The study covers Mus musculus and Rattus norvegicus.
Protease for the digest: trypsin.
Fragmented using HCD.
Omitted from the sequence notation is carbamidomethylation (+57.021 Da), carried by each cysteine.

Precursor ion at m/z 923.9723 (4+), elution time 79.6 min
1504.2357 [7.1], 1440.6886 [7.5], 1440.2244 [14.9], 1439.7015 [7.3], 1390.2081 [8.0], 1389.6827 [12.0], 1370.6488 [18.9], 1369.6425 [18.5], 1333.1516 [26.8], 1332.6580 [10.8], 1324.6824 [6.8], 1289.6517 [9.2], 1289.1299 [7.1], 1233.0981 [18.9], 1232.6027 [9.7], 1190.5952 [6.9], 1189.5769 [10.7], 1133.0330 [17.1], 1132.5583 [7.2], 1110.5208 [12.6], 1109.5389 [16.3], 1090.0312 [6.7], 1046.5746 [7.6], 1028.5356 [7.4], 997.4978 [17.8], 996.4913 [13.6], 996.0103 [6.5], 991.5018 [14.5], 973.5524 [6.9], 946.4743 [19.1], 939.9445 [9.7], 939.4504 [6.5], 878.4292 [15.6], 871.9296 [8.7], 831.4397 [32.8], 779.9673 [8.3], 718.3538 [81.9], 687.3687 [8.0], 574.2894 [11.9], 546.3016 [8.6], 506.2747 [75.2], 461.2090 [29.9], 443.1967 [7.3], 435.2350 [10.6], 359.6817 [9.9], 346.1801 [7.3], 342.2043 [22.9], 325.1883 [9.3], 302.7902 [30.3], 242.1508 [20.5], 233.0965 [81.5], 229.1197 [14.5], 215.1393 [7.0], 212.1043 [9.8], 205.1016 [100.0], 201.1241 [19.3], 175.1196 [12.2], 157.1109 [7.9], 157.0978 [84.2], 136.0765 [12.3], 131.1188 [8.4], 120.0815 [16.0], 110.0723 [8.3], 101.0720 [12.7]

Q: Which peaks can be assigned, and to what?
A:
y1 +R	175.1196
y3 +PY	435.2350
y4 +A	506.2747
y6 +PD	718.3538
y6 2+	359.6817
y7 +I	831.4397
y8 +D	946.4743
y9 +Y	1109.5389
y11 +PY	1369.6425
y15 2+	939.4504
y21 2+	1232.6027
y22 2+ +L	1289.1299
y23 2+ +S	1332.6580
y25 2+ +TL	1439.7015
b2 +TM	233.0965
b3 +L	346.1801
b4 +D	461.2090
b5 +I	574.2894
b6 +L	687.3687
y1-H2O	157.1109
b4-H2O	443.1967
a2	205.1016
a5	546.3016
internal LS	201.1241
internal TL	215.1393
internal LD	229.1197
internal LQ	242.1508
internal LDI	342.2043
imm(Q)	101.0720
imm(H)	110.0723
imm(Y)	136.0765
y15 2+ M+1	939.9445
y21 2+ M+1	1233.0981
y23 2+ M+1	1333.1516
y11 M+1	1370.6488

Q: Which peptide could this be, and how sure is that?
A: TMLDILQTLSLSLSADIHKDQPYYDIPDAPYR [99%]

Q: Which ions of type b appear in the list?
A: b2, b3, b4, b5 and b6.

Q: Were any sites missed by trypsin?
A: Missed cleavage count: 1; located after K19.

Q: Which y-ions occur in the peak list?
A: y1, y3, y4, y6, y7, y8, y9, y11, y15, y21, y22, y23 and y25.

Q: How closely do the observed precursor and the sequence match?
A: The error is +4.3 ppm relative to the theoretical m/z of 923.9684.